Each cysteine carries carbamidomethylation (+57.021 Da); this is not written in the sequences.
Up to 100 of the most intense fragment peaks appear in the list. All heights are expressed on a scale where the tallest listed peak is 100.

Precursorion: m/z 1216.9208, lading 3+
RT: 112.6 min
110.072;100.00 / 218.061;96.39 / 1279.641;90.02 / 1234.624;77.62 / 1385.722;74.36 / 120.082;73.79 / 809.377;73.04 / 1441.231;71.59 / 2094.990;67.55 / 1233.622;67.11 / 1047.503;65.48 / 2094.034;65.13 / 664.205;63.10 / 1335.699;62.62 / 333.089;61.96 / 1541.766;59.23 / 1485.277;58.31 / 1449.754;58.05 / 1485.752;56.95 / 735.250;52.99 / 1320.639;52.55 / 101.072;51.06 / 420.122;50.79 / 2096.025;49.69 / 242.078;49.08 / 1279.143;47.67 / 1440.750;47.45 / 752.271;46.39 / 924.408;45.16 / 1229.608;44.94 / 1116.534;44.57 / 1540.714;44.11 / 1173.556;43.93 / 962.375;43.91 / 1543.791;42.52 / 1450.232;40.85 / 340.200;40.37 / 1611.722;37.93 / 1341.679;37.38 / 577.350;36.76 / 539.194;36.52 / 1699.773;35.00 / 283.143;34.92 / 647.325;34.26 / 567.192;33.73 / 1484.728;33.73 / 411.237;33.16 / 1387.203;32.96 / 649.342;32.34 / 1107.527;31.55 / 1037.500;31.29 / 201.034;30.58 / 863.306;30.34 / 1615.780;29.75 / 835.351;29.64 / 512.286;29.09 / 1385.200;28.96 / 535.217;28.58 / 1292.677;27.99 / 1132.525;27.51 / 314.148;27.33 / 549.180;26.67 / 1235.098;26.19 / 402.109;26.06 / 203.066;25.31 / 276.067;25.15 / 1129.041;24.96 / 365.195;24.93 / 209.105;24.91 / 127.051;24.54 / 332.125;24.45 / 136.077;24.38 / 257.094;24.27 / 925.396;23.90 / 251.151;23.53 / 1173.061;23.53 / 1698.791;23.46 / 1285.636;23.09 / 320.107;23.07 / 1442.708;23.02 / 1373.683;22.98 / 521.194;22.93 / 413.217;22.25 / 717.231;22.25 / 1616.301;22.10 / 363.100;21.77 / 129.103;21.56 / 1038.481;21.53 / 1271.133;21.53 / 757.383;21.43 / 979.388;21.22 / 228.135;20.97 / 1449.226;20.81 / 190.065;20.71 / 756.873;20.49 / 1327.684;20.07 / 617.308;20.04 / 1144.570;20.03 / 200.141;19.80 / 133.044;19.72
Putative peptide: GCDSFNAQVIVLNHPGQISAGYSPVLDCHTAHIA (confidence 99%)
Intensity explained: 62%
Cleavages seen: 22 of 33
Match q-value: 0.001
Protein: Elongation factor 1-alpha 1 (TEF1, P0CY35)
Position in protein: 334-367
Organism: Candida albicans
Neutral mass: 3647.741 Da
Cleavage: one end was not made by the enzyme
Stretches of unproven order: G1-C2, N6-A7, N13-H14, P15-I18, S19-A20, G21-Y22, P24-V25, H32-A34
Identified fragments: 101.072 is immonium Q, 110.072 is immonium H, 120.082 is immonium F, 133.044 is immonium C(cam), 136.077 is immonium Y, 190.065 is a2, 200.141 is QV-CO internal, 203.066 is DS internal, 209.105 is AH internal, 218.061 is b2, 228.135 is QV internal, 251.151 is HI internal, 276.067 is CD internal, 283.143 is PGQ internal, 314.148 is NAQ internal, 333.089 is b3, 340.200 is y3, 363.100 is CDS internal, 365.195 is LNH internal, 402.109 is b4-H2O, 411.237 is y4, 413.217 is NAQV internal, 420.122 is b4, 512.286 is y5, 539.194 is a5, 549.180 is b5-H2O, 567.192 is b5, 617.308 is y11++, 649.342 is y6, 664.205 is b6-NH3, 735.250 is b7-NH3, 752.271 is b7, 809.377 is y7, 863.306 is b8-NH3, 924.408 is y8, 962.375 is b9-NH3, 979.388 is b9, 1037.500 is y9, 1047.503 is y20++, 1107.527 is y21-NH3++, 1144.570 is y32+++, 1173.061 is y22++, 1173.556 is b11-H2O, 1229.608 is y23++, 1233.622 is y11, 1234.624 is y11 13C, 1279.143 is y24++, 1279.641 is y24++ 13C, 1320.639 is y12, 1335.699 is y25++, 1385.200 is y26++, 1440.750 is y27-NH3++, 1449.226 is y27++, 1540.714 is y14, 1541.766 is y29++, 1698.791 is y16, 2094.034 is y20

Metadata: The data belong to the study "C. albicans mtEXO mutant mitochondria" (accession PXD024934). Sample origin: Candida albicans. Sample conditions: material: isolated mitochondria; extract: FASP trypsin digest. The enzyme used for digestion was trypsin. Run on LTQ Orbitrap Elite, fragmented with HCD.